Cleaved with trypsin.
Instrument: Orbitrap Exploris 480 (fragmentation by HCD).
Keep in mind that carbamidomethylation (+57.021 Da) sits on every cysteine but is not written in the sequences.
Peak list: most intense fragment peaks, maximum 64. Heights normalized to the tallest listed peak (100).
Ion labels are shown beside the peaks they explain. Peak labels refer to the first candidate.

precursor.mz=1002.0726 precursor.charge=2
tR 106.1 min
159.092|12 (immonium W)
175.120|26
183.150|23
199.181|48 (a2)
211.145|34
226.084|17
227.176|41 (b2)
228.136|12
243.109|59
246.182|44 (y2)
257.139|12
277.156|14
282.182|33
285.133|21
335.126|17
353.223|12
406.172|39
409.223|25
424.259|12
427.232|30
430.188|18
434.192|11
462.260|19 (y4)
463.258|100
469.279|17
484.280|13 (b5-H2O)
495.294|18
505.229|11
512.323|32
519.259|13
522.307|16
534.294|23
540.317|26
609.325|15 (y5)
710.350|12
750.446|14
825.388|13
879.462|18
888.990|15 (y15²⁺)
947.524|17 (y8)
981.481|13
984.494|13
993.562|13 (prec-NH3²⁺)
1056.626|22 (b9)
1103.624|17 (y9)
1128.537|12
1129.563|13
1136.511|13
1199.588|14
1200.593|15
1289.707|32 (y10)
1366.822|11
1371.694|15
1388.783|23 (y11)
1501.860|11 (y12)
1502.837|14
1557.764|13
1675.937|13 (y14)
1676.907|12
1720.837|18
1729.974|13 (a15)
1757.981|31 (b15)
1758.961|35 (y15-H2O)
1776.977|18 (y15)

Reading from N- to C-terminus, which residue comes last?
It is lysine (K).

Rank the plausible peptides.
LLTSSLVWRPQIFSEVK 99%